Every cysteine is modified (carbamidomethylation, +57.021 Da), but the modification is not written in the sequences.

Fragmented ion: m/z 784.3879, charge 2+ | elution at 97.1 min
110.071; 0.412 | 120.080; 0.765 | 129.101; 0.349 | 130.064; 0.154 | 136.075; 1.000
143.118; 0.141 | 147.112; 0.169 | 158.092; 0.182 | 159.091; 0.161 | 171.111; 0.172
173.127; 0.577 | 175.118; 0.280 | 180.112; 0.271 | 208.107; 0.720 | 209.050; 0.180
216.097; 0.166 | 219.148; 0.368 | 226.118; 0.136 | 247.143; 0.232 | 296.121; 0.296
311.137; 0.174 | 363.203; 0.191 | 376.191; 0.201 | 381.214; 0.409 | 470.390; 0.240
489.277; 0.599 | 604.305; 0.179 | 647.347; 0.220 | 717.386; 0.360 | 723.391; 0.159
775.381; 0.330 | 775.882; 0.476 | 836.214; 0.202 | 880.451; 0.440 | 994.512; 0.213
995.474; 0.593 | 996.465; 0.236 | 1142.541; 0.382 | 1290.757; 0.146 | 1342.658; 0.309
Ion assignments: 175.118 y1 +R, 376.191 y4 +SGG, 489.277 y5 +L, 604.305 y6 +D, 717.386 y7 +L, 880.451 y8 +Y, 995.474 y9 +D, 1142.541 y10 +F, 1342.658 y12 +SL, 226.118 b2 +QP, 158.092 y1-NH3, 208.107 b2-H2O, 296.121 b3-NH3, 775.381 prec-H2O++, 775.882 prec-NH3++, 120.080 F immonium, 136.075 Y immonium
Best hit: QPSLFDYLDLSGGR
Probability correct: 99%
PTMs: none | Chemical formula: C70H106N18O23 | Calculated monoisotopic mass: 1566.7678 Da | Precursor mass error: -4.2 ppm | Share of listed intensity explained: 57% | Cleavages seen: 9 of 13 | Protein's organism: Nitrospira moscoviensis | Precursor neutral mass: 1566.761 Da | Stretches of unproven order: Q1-P2, S3-L4, S11-G13

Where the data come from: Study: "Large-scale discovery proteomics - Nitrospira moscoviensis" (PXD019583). The sample comes from Nitrospira moscoviensis. Enzymatic digestion was performed using trypsin. Instrument | Q Exactive.